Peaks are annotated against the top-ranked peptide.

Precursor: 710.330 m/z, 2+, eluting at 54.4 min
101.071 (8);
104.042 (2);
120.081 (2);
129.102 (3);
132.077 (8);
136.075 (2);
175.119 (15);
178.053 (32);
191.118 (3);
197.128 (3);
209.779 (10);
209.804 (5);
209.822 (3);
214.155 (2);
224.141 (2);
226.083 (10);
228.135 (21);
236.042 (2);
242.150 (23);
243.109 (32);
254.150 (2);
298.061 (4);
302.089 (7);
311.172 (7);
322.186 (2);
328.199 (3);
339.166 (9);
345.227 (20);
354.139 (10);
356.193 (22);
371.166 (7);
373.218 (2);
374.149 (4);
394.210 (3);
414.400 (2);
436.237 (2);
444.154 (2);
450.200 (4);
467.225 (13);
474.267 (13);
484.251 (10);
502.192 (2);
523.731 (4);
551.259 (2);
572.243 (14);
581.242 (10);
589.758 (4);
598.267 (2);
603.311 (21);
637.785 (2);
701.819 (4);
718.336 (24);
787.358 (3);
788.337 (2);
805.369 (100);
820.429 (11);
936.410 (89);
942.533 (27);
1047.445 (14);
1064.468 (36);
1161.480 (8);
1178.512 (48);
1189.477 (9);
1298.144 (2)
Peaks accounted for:
- y1, 175.119
- y3, 345.227
- y4, 474.267
- y5, 603.311
- y6, 718.336
- y7, 805.369
- y8, 936.410
- y9, 1064.468
- y10, 1178.512
- y10^2+, 589.758
- b3, 242.150
- b4, 356.193
- b5, 484.251
- y3-NH3, 328.199
- y7-H2O, 787.358
- y7-NH3, 788.337
- y9-NH3, 1047.445
- y9-H2O^2+, 523.731
- y10-NH3, 1161.480
- y10-NH3^2+, 581.242
- y11-NH3^2+, 637.785
- b3-H2O, 224.141
- b4-NH3, 339.166
- b5-NH3, 467.225
- b6-NH3, 598.267
- a2, 101.071
- a3, 214.155
- precursor-NH3^2+, 701.819
- internal IN, 228.135
- internal NQ, 243.109
- internal NQM, 374.149
Possible peptides:
* GAINQMSDEEGLR [almost certain, 99%]
PTMs: none; Elemental formula: C56H94N18O23S; Monoisotopic mass: 1418.6460 Da; Explained intensity: 73%; Cleavages seen: 9 of 12; Observed mass: 1418.645 Da; Order not shown by the fragments: G1-I3, G11-L12

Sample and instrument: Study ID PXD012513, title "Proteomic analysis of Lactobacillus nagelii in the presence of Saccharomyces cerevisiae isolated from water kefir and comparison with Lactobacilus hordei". The sample: organism: Liquorilactobacillus hordei; strain: TMW 1.1822; material: whole culture cells; treatment: none (single culture); time: 10 hour; medium: water kefir medium. Proteolytic enzyme: trypsin. Note that the data were acquired on Q Exactive HF with HCD fragmentation.